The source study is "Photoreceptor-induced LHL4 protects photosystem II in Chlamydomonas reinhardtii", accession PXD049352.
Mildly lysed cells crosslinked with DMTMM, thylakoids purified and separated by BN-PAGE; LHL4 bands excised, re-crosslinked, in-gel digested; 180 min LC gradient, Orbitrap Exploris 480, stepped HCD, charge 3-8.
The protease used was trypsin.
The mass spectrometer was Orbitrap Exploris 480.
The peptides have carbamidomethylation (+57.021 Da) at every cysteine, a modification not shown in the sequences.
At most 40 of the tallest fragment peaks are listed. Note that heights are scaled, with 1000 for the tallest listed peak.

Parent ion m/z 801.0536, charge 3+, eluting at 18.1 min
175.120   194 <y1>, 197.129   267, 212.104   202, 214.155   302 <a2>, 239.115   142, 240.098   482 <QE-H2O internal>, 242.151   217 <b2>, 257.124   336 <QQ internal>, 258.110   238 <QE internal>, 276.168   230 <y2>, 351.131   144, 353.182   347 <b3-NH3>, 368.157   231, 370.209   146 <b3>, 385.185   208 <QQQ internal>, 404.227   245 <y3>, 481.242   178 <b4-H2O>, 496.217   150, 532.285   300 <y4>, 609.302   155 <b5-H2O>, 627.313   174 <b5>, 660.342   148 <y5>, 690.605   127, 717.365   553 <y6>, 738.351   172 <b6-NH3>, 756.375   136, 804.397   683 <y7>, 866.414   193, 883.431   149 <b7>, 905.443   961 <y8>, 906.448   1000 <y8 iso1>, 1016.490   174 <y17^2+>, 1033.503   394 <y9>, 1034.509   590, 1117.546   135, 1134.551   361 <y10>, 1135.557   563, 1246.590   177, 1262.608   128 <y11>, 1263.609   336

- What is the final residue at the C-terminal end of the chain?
  Arginine [R].

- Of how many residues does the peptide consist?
  It contains 20 residues.

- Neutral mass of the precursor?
  2400.139 Da. Working: subtract the proton mass 1.00728 from the m/z, then multiply by 3.

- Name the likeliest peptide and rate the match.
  {"QLQEQQQQQQTQTSGQQQTR": "99%"}

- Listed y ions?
  y1, y2, y3, y4, y5, y6, y7, y8, y9, y10, y11 and y17.

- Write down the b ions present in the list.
  b2, b3, b5 and b7.

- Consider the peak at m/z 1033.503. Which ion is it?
  Ion y9 is the peak at m/z 1033.503: the last 9 residues (QTSGQQQTR), charge 1+.